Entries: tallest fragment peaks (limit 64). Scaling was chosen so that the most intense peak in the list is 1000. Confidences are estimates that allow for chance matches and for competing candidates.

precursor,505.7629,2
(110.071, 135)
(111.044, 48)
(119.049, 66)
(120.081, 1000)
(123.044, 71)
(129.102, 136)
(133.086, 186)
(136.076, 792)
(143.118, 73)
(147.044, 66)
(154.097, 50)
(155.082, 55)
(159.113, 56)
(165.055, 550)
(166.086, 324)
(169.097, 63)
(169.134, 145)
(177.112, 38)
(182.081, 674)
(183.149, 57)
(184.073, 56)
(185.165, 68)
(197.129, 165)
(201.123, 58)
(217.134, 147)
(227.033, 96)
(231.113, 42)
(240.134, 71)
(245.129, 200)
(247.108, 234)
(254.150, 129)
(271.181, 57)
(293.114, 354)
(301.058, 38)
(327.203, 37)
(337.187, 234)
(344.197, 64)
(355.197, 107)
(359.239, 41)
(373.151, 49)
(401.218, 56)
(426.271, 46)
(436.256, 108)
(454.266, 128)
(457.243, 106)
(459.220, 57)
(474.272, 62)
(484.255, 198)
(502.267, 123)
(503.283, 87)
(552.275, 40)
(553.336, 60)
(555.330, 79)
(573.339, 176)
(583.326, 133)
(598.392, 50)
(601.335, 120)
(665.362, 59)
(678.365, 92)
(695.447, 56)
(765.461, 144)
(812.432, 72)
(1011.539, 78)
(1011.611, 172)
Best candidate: FPVGTVVEY
Conf.: very strong
Modified residues: none
Elemental formula: C49H71N9O14
Theoretical neutral mass: 1009.5120 Da
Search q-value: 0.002
Protein: Complement decay-accelerating factor (CD55, P08174)
Observed mass: 1009.511 Da
Peak annotations:
120.08,imm F
136.08,imm Y
169.13,int. PV-CO
182.08,y1
197.13,int. PV
201.12,int. TV
217.13,a2
245.13,b2
254.15,int. PVG
293.11,y2-H2O
344.20,b3
355.20,int. PVGT
401.22,b4
454.27,int. PVGTV
474.27,a5
484.26,b5-H2O
502.27,b5
553.34,int. PVGTVV
573.34,a6
583.33,b6-H2O
601.34,b6

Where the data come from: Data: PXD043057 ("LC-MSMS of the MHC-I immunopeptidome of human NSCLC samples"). The biological material was derived from Homo sapiens. Conditions of this sample: material: lung tumor tissue; clinical group: non-small cell lung carcinoma; extract: MHC class I immunoprecipitation (W6/32), eluted peptides. No protease was used to prepare these peptides. Source instrument: orbitrap.